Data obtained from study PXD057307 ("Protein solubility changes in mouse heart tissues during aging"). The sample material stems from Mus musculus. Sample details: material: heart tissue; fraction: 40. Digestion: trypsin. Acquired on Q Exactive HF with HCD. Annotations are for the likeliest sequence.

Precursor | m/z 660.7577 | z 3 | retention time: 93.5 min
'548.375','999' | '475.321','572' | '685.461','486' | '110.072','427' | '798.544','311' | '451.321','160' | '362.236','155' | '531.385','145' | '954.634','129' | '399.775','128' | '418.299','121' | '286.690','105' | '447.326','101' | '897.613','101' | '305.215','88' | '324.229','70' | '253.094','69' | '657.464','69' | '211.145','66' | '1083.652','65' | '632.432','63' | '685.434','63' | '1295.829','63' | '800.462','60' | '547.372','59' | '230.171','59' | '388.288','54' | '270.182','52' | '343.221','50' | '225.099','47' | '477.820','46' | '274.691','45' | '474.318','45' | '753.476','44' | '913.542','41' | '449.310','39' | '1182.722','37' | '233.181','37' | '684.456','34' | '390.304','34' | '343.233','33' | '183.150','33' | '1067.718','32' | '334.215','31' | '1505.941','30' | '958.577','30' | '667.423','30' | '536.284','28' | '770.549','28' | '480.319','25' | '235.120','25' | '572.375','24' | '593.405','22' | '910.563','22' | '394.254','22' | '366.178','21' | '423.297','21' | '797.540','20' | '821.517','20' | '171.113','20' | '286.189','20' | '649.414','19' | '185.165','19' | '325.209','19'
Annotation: y1 at 451.321, y2 at 548.375, y2 2+ at 274.691, y3 at 685.434, y3 2+ at 343.221, y4 at 800.462, y5 at 913.542, y7 at 1083.652, y8 at 1182.722, y11 at 1505.941, y11 2+ at 753.476, b1 at 362.236, b2 at 475.321, b3 at 572.375, b4 at 685.461, b5 at 798.544, b6 at 897.613, b7 at 954.634, b8 at 1067.718, b10 at 1295.829, y3-H2O at 667.423, a2 at 447.326, a4 at 657.464, a5 at 770.549, GL internal at 171.113, IP-CO internal at 183.150, IP internal at 211.145, DH-CO internal at 225.099, HP internal at 235.120, DH internal at 253.094, LVG internal at 270.182, IPI internal at 324.229, LDH internal at 366.178, PILV internal at 423.297, PILVG internal at 480.319, PILVGL internal at 593.405, imm. H at 110.072, cleaved tag at 305.215
Candidate sequences:
  [+304.2071]-GIPILVGLLDHPK[+304.2071], 0.99
Modifications: a TMTpro tag on the N-terminus and a TMTpro tag on K13 | Precursor mass error: +4.2 ppm | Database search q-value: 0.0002 | Neutral mass: 1979.251 Da | Residues whose order the peaks leave open: none